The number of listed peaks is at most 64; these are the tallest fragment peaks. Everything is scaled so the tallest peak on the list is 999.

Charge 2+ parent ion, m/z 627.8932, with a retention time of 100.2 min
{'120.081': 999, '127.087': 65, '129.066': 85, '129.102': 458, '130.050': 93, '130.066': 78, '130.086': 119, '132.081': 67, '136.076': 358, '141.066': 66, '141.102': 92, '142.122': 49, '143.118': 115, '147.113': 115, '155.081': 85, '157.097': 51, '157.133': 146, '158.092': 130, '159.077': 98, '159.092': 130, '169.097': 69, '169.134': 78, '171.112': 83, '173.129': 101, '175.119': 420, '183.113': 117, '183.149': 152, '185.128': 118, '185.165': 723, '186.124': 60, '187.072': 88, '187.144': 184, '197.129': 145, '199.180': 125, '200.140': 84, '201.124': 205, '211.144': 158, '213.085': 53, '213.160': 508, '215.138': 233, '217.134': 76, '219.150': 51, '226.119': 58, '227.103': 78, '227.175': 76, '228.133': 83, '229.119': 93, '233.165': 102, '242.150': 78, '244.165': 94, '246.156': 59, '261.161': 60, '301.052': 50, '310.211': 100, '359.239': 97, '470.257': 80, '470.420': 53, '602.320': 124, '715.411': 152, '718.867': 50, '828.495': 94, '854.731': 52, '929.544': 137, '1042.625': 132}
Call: IVLTLLNELAR
Probability correct: 0.99
PTMs: none; Elemental formula: C57H103N15O16; Monoisotopic mass: 1253.7707 Da; Cleavages seen: 8 of 10; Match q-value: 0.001; Precursor neutral mass: 1253.772 Da; Stretches of unproven order: I1-V2, N7-E8
Ion assignments: 185.17 is a_2 | 213.16 is b_2 | 175.12 is y_1 | 715.41 is y_6 | 929.54 is y_8 | 1042.63 is y_9 | 158.09 is y_1-NH3 | 602.32 is y_5 | 359.24 is y_3 | 828.50 is y_7 | 470.26 is int(LLNE) | 246.16 is y_2

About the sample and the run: Long-term metaproteomics, resolved with metagenomes, was combined with ex situ kinetic tests to study the ecophysiology of a nitrous oxide (N2O)-emitting wastewater treatment plant community across seasons. The aim was to find the environmental and operational triggers of nitrification imbalance that lead to N2O emissions. Runs are activated sludge biomass samples collected over time. Sample details: organism: wastewater treatment plant microbial community; extract: total protein, tryptic peptides. The sample was digested using trypsin. The instrument in this experiment was Q Exactive Plus; ions were fragmented by HCD.